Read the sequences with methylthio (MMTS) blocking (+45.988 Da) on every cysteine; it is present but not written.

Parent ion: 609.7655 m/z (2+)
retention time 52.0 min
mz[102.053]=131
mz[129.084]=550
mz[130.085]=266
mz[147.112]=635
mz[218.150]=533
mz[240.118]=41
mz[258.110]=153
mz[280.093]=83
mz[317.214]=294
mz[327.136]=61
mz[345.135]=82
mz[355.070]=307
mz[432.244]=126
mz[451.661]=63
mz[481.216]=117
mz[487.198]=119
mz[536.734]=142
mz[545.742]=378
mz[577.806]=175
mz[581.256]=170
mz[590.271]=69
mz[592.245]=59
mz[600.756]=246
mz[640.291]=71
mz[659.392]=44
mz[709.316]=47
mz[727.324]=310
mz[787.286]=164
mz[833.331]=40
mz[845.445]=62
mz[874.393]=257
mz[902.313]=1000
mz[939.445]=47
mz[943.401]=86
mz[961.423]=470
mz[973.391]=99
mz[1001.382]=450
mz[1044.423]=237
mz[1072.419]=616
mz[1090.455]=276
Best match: GAESFSADDVAK and a sodium ion in place of a proton (+21.982 Da), position not fixed by the fragments
Chance of being right: 0.90
Other candidates: n/a
Observed mass: 1217.516 Da
Peaks accounted for:
147.11 → y1
218.15 → y2
317.21 → y3
432.24 → y4
640.29 → y6
727.32 → y7
874.39 → y8
961.42 → y9
481.22 → y9++
1090.46 → y10
545.74 → y10++
581.26 → y11++
258.11 → b3
787.29 → b8
902.31 → b9
1001.38 → b10
1072.42 → b11
130.09 → y1-NH3
709.32 → y7-H2O
536.73 → y10-H2O++
973.39 → a10
1044.42 → a11
600.76 → parent-H2O++

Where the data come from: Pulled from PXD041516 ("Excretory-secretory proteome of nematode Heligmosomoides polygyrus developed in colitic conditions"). The sample was taken from Heligmosomoides polygyrus bakeri. Sample conditions: material: excretory-secretory products; time: L4 stage (6 days post infection). Cleavage enzyme: trypsin. The experiment used LTQ Orbitrap Elite as its mass spectrometer.